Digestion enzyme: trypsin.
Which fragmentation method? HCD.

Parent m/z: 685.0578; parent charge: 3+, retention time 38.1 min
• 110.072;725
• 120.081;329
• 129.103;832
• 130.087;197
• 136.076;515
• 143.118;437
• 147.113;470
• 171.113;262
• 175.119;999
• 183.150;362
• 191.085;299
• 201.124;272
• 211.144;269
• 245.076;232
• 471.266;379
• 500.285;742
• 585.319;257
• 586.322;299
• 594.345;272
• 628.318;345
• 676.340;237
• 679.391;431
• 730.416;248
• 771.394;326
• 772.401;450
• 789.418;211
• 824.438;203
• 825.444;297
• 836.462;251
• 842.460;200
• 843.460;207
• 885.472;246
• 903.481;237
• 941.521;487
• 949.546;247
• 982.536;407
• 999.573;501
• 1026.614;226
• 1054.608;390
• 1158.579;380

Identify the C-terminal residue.
R, arginine.

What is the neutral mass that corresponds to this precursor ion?
By the relation M = (m/z − 1.00728) × 3, M is 2052.152 Da.

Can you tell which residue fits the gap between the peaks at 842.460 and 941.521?
Peak-to-peak difference 99.061; matches valine (V), residue mass 99.068.

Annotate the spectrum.
175.12 -> y1, 676.34 -> y5, 789.42 -> y6, 999.57 -> y8, 500.29 -> y8^2+, 730.42 -> y12^2+, 836.46 -> y14^2+, 594.35 -> b5, 842.46 -> b7, 941.52 -> b8, 471.27 -> b8^2+, 1054.61 -> b9, 772.40 -> y6-NH3, 885.47 -> y7-NH3, 982.54 -> y8-NH3, 824.44 -> b7-H2O, 1026.61 -> a9, 679.39 -> prec-NH3^3+, 183.15 -> int. LP-CO, 201.12 -> int. TV, 211.14 -> int. LP, 120.08 -> Imm-F, 843.46 -> b7 isotope

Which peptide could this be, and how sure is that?
  KPRPDFTVLPIIEESRR 0.99

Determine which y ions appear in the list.
y1, y5, y6, y8, y12 and y14.

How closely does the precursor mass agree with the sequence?
The calculated m/z comes out at 685.0566, for an error of +1.7 ppm.